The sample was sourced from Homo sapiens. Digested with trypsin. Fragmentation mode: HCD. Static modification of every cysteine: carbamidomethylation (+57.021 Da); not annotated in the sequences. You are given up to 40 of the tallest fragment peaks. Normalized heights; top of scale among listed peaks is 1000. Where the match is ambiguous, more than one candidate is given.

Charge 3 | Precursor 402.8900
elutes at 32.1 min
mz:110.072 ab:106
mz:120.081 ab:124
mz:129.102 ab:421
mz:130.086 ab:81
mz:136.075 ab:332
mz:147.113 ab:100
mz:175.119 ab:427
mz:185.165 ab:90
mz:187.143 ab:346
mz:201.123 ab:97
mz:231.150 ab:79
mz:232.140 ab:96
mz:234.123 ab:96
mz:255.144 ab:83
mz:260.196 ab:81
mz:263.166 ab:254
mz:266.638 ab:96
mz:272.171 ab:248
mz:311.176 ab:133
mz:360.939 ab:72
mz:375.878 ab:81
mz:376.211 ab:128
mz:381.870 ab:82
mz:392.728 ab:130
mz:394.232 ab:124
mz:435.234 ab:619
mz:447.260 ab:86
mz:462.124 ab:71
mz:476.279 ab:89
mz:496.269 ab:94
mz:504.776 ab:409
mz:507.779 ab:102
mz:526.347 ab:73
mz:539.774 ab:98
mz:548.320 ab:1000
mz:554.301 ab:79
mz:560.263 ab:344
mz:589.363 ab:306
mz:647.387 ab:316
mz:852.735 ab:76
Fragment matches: 110.07 (immonium H), 120.08 (immonium F), 136.08 (immonium Y), 175.12 (y1), 255.14 (y2-NH3), 272.17 (y2), 392.73 (y6^2), 435.23 (y3), 496.27 (b4-CH4SO), 507.78 (y8-CH4SO^2), 539.77 (y8^2), 548.32 (y4), 560.26 (b4), 647.39 (y5)
Proposed peptide: KFM(ox)HVLYPR
ID confidence: 90%
Also possible: n/a
Precursor error: +8.5 ppm
Organism: Homo sapiens
Order not fixed by the main ion series: F2-M3